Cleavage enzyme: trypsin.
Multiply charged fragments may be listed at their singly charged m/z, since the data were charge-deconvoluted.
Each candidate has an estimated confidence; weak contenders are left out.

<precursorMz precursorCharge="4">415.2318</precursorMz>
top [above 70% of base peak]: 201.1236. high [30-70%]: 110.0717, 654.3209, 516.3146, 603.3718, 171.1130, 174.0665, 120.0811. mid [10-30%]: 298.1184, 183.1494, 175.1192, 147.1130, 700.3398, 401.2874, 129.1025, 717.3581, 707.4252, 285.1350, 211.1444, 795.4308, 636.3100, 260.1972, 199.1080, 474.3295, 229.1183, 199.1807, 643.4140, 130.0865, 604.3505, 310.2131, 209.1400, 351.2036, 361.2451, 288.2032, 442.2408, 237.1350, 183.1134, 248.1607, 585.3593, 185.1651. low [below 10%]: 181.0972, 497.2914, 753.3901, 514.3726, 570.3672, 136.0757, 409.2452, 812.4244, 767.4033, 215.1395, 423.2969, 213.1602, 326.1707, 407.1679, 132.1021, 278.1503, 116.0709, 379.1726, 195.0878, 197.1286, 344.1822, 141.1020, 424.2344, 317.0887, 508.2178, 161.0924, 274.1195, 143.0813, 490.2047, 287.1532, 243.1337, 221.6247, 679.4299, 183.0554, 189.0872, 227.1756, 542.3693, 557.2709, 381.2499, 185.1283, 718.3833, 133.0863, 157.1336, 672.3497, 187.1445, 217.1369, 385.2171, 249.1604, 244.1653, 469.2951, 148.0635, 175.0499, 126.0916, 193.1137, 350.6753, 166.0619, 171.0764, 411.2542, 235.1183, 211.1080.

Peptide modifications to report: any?
No, none to report.

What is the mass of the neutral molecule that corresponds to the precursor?
Multiplying (m/z − 1.00728) by 4 gives a neutral mass of 1656.898 Da.

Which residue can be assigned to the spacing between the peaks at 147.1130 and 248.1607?
gap=101.0477; residue=threonine (T); residue mass=101.0477

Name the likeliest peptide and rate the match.
  PTPLVLFHVPDGHTK (confidence 99%)

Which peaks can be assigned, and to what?
immonium H: 110.0717
y2-NH3²⁺: 116.0709
immonium F: 120.0811
y1-H2O: 129.1025
y1-NH3: 130.0865
y1: 147.1130
a2: 171.1130
b2-H2O: 181.0972
y3²⁺: 193.1137
b2: 199.1080
y4²⁺: 221.6247
y2: 248.1607
b3-H2O: 278.1503
internal-PLV: 310.2131
a4: 381.2499
y3: 385.2171
internal-PDGH: 407.1679
b4: 409.2452
internal-PLVL: 423.2969
y4-H2O: 424.2344
y4: 442.2408
internal-VLFH: 497.2914
internal-PDGHT: 508.2178
y5: 557.2709
internal-PLVLF: 570.3672
y6-H2O: 636.3100
y6: 654.3209
internal-PLVLFH: 707.4252
y7: 753.3901

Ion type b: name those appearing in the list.
b2 and b4.

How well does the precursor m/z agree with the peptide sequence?
The calculated m/z is 415.2320, so the error is -0.4 ppm.